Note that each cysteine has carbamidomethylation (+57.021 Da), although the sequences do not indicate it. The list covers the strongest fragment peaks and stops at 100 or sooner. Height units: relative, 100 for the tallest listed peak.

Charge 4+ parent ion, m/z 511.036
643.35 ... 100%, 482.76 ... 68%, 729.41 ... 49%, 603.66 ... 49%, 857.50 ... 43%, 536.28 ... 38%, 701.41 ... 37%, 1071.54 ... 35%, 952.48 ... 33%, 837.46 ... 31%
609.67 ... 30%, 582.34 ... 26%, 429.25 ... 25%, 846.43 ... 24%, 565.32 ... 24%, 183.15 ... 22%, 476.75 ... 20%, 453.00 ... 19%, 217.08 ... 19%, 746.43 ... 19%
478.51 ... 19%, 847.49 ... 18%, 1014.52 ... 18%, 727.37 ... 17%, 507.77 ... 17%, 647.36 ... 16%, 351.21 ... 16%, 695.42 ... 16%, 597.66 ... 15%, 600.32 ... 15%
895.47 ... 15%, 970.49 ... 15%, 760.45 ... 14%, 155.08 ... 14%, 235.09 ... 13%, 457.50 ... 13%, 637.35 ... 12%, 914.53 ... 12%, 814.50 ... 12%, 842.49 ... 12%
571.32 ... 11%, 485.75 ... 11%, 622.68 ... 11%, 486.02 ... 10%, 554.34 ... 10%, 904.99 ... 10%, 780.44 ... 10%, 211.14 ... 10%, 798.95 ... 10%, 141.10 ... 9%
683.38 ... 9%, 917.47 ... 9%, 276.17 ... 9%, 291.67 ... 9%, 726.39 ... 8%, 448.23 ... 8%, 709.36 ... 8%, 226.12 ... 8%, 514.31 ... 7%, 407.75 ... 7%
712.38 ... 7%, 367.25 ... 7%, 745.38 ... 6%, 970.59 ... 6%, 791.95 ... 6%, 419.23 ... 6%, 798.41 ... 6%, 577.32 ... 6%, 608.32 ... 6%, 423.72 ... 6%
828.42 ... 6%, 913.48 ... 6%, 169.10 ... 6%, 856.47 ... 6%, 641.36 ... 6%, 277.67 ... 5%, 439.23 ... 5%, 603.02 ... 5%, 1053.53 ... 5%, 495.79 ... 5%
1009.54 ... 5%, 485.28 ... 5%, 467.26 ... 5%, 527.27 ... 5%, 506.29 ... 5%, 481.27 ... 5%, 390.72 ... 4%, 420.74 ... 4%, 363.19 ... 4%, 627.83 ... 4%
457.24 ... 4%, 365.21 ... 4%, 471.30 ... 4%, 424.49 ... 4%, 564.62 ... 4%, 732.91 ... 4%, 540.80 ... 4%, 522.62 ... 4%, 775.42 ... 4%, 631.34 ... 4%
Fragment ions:
| m/z | ion |
|---|---|
| 183.15 | a2 |
| 211.14 | b2 |
| 217.08 | y2-18 |
| 226.12 | int GPA |
| 235.09 | y2 |
| 363.19 | y3 |
| 367.25 | int PLR |
| 423.72 | y7^2 |
| 482.76 | y17^4 |
| 485.28 | int LRSQ |
| 507.77 | y9^2 |
| 514.31 | b9^2 |
| 527.27 | y10-18^2 |
| 536.28 | y10^2 |
| 582.34 | int PLRSQ |
| 600.32 | y11^2 |
| 603.02 | b16^3 |
| 641.36 | b17^3 |
| 643.35 | y17^3 |
| 695.42 | b6 |
| 727.37 | int PRETKD |
| 729.41 | int PLRSQF |
| 780.44 | b14-18^2 |
| 814.50 | a7 |
| 828.42 | y7-18 |
| 842.49 | b7 |
| 846.43 | y7 |
| 917.47 | y8 |
| 970.59 | b8 |
| 1014.52 | y9 |
| 1053.53 | y10-18 |
| 1071.54 | y10 |
Sequence: LPLRSQFKGPAPRETKDT (very strong)
Modified residues: none
Elemental formula: C90H149N27O27
Calculated mass: 2040.1116 Da
Share of listed intensity explained: 43%
Bonds covered: 11 of 17
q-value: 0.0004
Order not fixed by the main ion series: L3-Q6, P12-T15

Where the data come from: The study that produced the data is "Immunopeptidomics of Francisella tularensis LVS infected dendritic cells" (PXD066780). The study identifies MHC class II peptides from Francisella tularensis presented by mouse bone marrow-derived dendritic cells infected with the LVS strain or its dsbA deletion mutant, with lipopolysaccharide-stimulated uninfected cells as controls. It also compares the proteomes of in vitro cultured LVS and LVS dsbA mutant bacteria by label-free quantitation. Protease: none. Spectrometer: Q Exactive.